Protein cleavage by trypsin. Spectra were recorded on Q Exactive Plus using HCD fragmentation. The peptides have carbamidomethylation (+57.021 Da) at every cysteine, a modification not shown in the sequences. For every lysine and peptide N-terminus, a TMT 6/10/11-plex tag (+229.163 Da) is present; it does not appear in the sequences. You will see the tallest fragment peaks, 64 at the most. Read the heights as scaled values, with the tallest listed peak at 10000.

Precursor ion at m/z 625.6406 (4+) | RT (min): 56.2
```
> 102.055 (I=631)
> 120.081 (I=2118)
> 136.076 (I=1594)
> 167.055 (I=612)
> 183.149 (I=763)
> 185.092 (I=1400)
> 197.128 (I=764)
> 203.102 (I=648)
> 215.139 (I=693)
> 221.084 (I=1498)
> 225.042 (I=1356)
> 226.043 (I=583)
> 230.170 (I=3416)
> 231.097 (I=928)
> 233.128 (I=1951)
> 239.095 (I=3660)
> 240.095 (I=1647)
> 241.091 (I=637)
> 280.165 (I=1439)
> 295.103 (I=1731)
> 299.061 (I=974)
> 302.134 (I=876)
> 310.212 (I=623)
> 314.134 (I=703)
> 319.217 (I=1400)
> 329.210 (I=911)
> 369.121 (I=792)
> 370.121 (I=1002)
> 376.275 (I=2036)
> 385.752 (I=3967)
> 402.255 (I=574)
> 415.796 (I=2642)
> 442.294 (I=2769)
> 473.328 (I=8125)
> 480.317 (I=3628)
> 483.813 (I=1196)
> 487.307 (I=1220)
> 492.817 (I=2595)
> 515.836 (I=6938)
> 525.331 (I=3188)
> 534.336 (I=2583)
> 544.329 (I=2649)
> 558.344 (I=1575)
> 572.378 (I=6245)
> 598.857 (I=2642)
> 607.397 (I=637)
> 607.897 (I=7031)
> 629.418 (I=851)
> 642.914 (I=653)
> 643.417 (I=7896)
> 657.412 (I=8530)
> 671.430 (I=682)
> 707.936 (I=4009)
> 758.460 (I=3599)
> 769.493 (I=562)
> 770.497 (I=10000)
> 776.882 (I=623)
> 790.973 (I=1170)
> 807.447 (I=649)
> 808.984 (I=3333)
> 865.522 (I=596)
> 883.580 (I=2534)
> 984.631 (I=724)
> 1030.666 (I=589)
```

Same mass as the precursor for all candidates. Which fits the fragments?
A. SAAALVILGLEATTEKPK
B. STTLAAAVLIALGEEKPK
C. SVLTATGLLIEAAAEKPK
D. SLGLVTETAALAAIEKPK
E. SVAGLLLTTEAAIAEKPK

Result: E, SVAGLLLTTEAAIAEKPK.

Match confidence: 0.99
Assignments: 102.055 E immonium, 185.092 internal TT-H2O, 197.128 internal LT-H2O, 203.102 internal TT, 215.139 internal LT, 230.170 cleaved tag, 231.097 internal TE, 302.134 internal TEA, 376.275 y1, 415.796 y3^2, 473.328 y2, 480.317 y4^2, 487.307 b3, 515.836 y5^2, 544.329 b4, 558.344 internal AEK, 572.378 y6^2, 607.897 y7^2, 629.418 a5, 643.417 y8^2, 657.412 b5, 671.430 internal IAEK, 707.936 y9^2, 758.460 y10^2, 770.497 b6, 808.984 y11^2, 865.522 y12^2, 883.580 b7, 984.631 b8, 1030.666 y5